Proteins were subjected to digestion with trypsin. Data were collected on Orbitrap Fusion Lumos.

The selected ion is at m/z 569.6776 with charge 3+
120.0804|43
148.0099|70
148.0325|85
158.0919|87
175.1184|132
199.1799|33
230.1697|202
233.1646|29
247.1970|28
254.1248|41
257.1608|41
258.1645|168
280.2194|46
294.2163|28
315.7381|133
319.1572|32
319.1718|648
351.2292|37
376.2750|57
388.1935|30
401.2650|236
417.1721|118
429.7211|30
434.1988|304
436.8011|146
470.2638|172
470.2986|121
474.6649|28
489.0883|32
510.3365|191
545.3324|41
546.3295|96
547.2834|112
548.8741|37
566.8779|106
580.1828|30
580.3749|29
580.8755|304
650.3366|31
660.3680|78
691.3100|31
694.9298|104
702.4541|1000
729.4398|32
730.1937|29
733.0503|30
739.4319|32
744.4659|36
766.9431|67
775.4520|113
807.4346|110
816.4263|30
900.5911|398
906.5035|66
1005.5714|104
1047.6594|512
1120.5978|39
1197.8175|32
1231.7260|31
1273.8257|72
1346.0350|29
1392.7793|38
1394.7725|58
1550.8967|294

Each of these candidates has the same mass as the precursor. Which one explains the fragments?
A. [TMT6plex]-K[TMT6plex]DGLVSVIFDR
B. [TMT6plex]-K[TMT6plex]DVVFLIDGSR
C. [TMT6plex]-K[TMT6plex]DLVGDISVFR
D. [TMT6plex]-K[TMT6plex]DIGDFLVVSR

B. Count the b and y ions that match: 6 for A, 17 for B, 6 for C and 6 for D.

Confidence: almost certain, 99%
Matched peaks: 120.08 F immonium; 158.09 y1-NH3; 175.12 y1; 230.17 cleaved tag; 294.22 b1^2+; 319.17 y3; 401.27 b3^2+; 417.17 y4-NH3; 434.20 y4; 547.28 y5; 580.88 b6^2+; 660.37 y6; 694.93 b8^2+; 702.45 b2; 807.43 y7; 900.59 b4; 906.50 y8; 1005.57 y9; 1047.66 b5; 1120.60 y10; 1273.83 b7